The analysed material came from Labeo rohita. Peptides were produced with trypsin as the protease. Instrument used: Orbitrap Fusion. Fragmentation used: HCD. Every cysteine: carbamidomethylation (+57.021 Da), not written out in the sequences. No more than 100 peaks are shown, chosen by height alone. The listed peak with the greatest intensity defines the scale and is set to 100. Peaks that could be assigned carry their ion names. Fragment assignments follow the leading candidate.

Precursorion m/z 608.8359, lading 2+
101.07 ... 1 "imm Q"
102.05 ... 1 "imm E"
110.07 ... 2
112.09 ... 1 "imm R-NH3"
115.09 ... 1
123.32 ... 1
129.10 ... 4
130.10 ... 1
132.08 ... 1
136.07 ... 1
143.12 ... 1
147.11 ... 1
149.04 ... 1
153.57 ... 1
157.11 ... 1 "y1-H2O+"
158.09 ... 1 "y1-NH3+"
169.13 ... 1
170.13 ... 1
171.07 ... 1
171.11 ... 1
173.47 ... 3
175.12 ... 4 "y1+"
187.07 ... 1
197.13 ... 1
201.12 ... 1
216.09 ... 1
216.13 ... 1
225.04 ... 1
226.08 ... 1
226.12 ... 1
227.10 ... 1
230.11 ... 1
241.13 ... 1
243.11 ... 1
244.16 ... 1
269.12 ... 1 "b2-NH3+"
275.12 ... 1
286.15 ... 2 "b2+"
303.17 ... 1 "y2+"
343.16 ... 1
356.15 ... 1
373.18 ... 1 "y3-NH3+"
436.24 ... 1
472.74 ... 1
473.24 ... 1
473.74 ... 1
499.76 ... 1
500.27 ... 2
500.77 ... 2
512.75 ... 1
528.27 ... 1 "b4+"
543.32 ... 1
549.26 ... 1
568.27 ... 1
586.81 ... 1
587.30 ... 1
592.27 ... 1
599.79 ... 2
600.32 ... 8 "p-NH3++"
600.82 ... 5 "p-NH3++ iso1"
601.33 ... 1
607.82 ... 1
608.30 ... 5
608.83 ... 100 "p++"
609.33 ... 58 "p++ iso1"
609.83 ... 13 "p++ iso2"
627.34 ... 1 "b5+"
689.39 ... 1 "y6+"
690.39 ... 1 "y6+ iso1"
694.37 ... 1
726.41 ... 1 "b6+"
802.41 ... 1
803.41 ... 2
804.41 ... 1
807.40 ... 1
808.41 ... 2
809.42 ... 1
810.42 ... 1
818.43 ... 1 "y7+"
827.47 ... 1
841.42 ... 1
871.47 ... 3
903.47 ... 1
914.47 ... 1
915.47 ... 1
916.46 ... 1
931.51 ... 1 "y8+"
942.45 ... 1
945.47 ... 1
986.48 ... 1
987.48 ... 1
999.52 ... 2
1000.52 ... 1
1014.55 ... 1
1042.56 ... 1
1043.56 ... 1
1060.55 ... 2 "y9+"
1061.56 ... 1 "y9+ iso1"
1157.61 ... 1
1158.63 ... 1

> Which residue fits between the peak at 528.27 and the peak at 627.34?
The peaks are 99.07 apart, matching valine (V) with residue mass 99.07.

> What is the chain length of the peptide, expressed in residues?
10 amino acid residues.

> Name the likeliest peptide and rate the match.
REIEVVTSQR (confidence 99%)